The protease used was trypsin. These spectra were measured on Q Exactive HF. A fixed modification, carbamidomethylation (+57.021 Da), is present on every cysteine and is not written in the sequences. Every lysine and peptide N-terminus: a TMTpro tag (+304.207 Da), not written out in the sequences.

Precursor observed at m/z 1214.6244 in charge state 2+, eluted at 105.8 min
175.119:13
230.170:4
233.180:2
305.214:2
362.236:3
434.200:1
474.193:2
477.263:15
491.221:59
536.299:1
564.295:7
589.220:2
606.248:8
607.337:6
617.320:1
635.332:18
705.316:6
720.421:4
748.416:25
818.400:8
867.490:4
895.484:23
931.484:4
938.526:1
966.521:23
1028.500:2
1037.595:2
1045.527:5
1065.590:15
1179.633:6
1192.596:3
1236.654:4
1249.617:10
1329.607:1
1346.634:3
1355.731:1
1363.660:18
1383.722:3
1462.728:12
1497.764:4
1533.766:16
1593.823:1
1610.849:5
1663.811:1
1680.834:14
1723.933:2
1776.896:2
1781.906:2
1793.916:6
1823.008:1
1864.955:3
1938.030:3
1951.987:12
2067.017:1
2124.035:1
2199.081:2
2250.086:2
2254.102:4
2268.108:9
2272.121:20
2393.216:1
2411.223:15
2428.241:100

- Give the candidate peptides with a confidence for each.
  GDSALFAVNGFNILVDGGSDR, firm, 99%

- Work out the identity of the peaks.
  175.119 → y1
434.200 → y4
491.221 → y5
606.248 → y6
705.316 → y7
818.400 → y8
931.484 → y9
1045.527 → y10
1192.596 → y11
1249.617 → y12
1363.660 → y13
1462.728 → y14
1533.766 → y15
1680.834 → y16
1793.916 → y17
1864.955 → y18
1951.987 → y19
2067.017 → y20
362.236 → b1
477.263 → b2
564.295 → b3
635.332 → b4
748.416 → b5
895.484 → b6
966.521 → b7
1065.590 → b8
1179.633 → b9
1236.654 → b10
1383.722 → b11
1497.764 → b12
1610.849 → b13
1723.933 → b14
1823.008 → b15
1938.030 → b16
474.193 → y5-NH3
589.220 → y6-NH3
1028.500 → y10-NH3
1346.634 → y13-NH3
1663.811 → y16-NH3
1776.896 → y17-NH3
617.320 → b4-H2O
1593.823 → b13-NH3
536.299 → a3
607.337 → a4
720.421 → a5
867.490 → a6
938.526 → a7
1037.595 → a8
1355.731 → a11
2428.241 → p
305.214 → intact tag

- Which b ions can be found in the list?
  b1, b2, b3, b4, b5, b6, b7, b8, b9, b10, b11, b12, b13, b14, b15 and b16.

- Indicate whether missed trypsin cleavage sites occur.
  It has none.

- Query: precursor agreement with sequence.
  We calculate m/z 1214.6250, so the error is -0.5 ppm.

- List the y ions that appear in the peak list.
  y1, y4, y5, y6, y7, y8, y9, y10, y11, y12, y13, y14, y15, y16, y17, y18, y19 and y20.